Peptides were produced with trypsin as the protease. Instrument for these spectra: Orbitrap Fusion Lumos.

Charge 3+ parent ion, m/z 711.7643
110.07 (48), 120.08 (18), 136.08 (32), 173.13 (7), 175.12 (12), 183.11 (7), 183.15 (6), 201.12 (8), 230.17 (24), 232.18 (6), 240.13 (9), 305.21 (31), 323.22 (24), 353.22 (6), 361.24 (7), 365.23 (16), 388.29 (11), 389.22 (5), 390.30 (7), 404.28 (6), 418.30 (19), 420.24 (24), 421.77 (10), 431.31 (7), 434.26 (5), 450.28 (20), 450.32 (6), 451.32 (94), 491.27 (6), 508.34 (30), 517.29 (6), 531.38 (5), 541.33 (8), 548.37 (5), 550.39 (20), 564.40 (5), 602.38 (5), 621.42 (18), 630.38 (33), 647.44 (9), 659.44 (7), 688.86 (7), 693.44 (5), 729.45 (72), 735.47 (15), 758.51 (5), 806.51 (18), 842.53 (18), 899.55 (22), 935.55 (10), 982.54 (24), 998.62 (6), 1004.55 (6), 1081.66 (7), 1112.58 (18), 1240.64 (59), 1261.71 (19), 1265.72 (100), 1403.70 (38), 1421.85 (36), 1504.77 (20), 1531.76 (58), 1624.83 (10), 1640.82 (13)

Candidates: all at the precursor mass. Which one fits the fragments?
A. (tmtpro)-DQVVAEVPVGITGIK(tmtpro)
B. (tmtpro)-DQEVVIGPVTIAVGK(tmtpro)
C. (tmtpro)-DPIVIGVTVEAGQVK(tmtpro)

C. b and y ions matched: 4 for A, 3 for B and 12 for C.

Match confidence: 99%
Ion assignments: 451.32 (y_1); 729.45 (b_4); 630.38 (b_3); 305.21 (cleaved tag); 420.24 (b_1); 899.55 (b_6); 550.39 (y_2); 842.53 (b_5); 806.51 (y_5); 735.47 (y_4); 935.55 (y_6); 1081.66 (b_8-H2O); 998.62 (b_7); 517.29 (b_2); 602.38 (a_3)